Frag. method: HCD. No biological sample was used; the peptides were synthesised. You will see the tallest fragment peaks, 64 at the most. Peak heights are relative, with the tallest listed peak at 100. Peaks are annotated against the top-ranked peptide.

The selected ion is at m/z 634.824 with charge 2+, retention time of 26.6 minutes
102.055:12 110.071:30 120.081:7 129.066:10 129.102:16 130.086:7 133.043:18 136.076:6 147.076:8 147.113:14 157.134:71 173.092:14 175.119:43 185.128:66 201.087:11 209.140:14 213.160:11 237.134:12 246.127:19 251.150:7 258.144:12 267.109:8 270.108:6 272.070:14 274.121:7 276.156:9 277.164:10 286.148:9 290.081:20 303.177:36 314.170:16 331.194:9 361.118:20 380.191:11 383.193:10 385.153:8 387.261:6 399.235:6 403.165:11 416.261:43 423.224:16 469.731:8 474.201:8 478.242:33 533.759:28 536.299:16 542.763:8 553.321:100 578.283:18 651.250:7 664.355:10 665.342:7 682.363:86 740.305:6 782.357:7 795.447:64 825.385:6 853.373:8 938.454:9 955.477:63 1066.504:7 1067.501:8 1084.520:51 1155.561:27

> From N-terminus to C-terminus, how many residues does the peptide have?
Peptide length = 10 residues.

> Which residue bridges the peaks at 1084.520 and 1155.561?
gap=71.041; residue=alanine (A); residue mass=71.037

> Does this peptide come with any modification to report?
Affirmative: carbamidomethylation on C4.

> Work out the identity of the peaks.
{"y4+": 553.321, "y5+": 682.363, "a2+": 157.134, "b2+": 185.128, "y6+": 795.447, "y7+": 955.477, "y8+": 1084.520, "y3+": 416.261, "y1+": 175.119, "y2+": 303.177, "y7++": 478.242, "immonium H": 110.071, "y8-H2O++": 533.759, "y9+": 1155.561, "internal-EC[Carbamidomethyl]": 290.081, "internal-AEC[Carbamidomethyl]": 361.118, "internal-C[Carbamidomethyl]L-CO": 246.127, "immonium C(cam)": 133.043, "y9++": 578.283, "y4-NH3+": 536.299, "b3+": 314.170, "internal-EC[Carbamidomethyl]-H2O": 272.070, "internal-AE-CO": 173.092, "immonium E": 102.055, "internal-AE": 201.087, "internal-EC[Carbamidomethyl]L": 403.165, "internal-LEH": 380.191, "y5-H2O+": 664.355, "y7-NH3+": 938.454, "y2-NH3+": 286.148, "y8++": 542.763, "b4+": 474.201, "y7-NH3++": 469.731, "internal-EC[Carbamidomethyl]L-H2O": 385.153, "y8-NH3+": 1067.501, "internal-EH": 267.109, "internal-C[Carbamidomethyl]L": 274.121, "internal-HL": 251.150, "y5-NH3+": 665.342, "y8-H2O+": 1066.504, "y3-NH3+": 399.235}

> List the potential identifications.
LAEC[Carbamidomethyl]LEHLQR
Chance of being right: 99%

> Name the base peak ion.
The m/z 553.321 peak is y4+, meaning the last 4 residues (HLQR), charge 1+.

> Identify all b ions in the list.
b2, b3 and b4.

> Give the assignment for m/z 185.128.
Peak m/z 185.128 -> b2+: the first 2 residues (LA), charge 1+.